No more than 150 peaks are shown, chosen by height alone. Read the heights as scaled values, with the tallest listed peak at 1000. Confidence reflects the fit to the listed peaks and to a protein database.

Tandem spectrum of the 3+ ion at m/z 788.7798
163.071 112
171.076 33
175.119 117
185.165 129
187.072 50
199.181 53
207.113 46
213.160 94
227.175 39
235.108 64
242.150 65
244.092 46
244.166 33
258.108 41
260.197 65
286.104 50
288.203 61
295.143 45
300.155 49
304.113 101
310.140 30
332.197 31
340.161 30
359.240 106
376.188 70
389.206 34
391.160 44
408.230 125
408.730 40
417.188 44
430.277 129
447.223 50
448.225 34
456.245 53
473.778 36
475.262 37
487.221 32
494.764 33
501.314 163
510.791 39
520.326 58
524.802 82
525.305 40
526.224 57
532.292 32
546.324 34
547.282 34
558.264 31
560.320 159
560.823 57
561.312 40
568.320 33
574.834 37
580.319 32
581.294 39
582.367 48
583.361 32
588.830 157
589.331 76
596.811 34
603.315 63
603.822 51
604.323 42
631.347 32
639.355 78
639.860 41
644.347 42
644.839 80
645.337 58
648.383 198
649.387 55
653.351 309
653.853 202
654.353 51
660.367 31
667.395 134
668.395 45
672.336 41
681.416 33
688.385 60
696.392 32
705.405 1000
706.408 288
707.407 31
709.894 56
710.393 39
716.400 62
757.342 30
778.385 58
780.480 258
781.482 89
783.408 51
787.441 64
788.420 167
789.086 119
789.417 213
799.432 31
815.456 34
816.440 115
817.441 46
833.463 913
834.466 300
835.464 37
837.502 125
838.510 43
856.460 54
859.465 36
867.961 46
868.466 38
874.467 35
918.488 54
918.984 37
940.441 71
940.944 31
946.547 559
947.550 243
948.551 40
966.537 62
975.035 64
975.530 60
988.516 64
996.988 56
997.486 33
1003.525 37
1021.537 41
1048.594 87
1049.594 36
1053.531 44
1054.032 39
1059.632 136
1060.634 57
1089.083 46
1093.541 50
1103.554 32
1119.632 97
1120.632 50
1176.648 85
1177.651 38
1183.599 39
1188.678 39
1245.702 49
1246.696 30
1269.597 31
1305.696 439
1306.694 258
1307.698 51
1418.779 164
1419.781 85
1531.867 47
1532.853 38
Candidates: {"VLGLHFIGPNAGEIIQGFAAAIR": "very high, 99%"}
Modifications: none; Formula: C110H174N30O28; Calculated mass: 2363.3114 Da; Precursor error: +2.6 ppm; Share of listed intensity explained: 68%; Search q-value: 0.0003; From protein: thioredoxin-disulfide reductase (NADPH) (PSYICH_LOCUS8574, A0A9P0GGZ1); Organism: Psylliodes chrysocephalus; Order not fixed by the main ion series: V1-L2, G3-H5, P9-N10
Fragment ions:
705.405 → y7
833.463 → y8
946.547 → y9
1305.696 → b13
653.351 → b13^2+
834.466 → y8 13C
706.408 → y7 13C
1306.694 → b13 13C
780.480 → b7
947.550 → y9 13C
653.853 → b13^2+ 13C
648.383 → y6
1418.779 → b14
501.314 → y5
560.320 → b11^2+
588.830 → b12^2+
1059.632 → y10
667.395 → b6
430.277 → y4
185.165 → a2
837.502 → b8
175.119 → y1
816.440 → y8-NH3
359.240 → y3
1119.632 → b11
213.160 → b2
781.482 → b7 13C
1048.594 → b10
1176.648 → b12
1419.781 → b14 13C
524.802 → b10^2+
644.839 → b13-NH3^2+
589.331 → b12^2+ 13C
242.150 → internal IQ
288.203 → y2
688.385 → y7-NH3
520.326 → b5
645.337 → b13-NH3^2+ 13C
1060.634 → y10 13C
560.823 → b11^2+ 13C
709.894 → b14^2+
649.387 → y6 13C
199.181 → internal II-CO
654.353 → b13^2+ 13C2
1307.698 → b13 13C2
187.072 → internal GE
1120.632 → b11 13C
300.155 → internal GEI
1245.702 → y12
1531.867 → b15
817.441 → y8-NH3 13C
668.395 → b6 13C
838.510 → b8 13C
644.347 → b13-H2O^2+
258.108 → internal AGE
525.305 → b10^2+ 13C
948.551 → y9 13C2
1188.678 → y11
227.175 → internal II
710.393 → b14^2+ 13C
1177.651 → b12 13C
835.464 → y8 13C2
473.778 → y9^2+
1049.594 → b10 13C
580.319 → b12-NH3^2+
707.407 → y7 13C2
1246.696 → y12 13C
340.161 → internal GPNA

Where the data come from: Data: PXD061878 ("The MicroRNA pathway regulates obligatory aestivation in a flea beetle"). The sample was sourced from Psylliodes chrysocephalus. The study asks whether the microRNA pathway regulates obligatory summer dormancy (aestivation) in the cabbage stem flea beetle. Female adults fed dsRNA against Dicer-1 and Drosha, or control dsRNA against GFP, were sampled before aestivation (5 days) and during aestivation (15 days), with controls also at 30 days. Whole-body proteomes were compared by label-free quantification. Sample conditions: material: whole body, adult females (pool of 4). enzyme=trypsin. Fragmentation by HCD; spectra measured on Q Exactive.